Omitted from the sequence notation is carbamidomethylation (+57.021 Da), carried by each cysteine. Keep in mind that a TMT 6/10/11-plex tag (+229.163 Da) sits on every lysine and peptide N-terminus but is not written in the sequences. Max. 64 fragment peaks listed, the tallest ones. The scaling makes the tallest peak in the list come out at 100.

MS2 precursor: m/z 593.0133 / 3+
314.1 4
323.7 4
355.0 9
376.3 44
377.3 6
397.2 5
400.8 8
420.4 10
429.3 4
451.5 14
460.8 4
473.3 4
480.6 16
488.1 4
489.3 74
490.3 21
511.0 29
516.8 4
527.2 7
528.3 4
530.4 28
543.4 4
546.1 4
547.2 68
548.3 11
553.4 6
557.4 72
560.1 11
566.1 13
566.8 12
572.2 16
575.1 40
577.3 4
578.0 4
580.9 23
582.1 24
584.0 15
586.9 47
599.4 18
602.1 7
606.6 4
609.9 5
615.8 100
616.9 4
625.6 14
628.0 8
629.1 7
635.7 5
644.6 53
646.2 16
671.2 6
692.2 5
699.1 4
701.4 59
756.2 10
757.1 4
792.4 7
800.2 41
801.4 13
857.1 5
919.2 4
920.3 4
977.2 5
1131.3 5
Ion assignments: {"b9^2": 615.8, "y7^2": 489.3, "b8-H2O^2": 557.4, "y3": 547.2, "b11^2": 701.4, "b10^2": 644.6, "precursor-H2O^3": 586.9, "y1": 376.3, "b5": 800.2, "y4": 646.2, "b8^2": 566.1, "y3 isotope": 548.3, "b4": 671.2, "y1 isotope": 377.3, "y5^2": 397.2, "y4^2": 323.7}
Possible identities:
1) SLQLEPSFVGNK - confident
Monoisotopic mass: 1776.0187 Da
Error: -0.4 ppm
Intensity explained: 57%
From protein: Rapamycin-insensitive companion of mTOR (Rictor, Q6QI06)
Taxon: Mus musculus
Neutral mass: 1776.018 Da

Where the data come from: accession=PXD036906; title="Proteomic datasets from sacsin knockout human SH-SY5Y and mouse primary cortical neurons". The sample comes from Mus musculus. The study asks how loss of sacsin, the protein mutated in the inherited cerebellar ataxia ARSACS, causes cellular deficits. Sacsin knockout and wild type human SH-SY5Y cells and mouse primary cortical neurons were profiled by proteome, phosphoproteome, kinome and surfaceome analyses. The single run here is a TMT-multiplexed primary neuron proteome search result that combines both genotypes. The sample was digested using trypsin. Fragmented using CID. The fragment scans are low resolution (about ±0.5 m/z).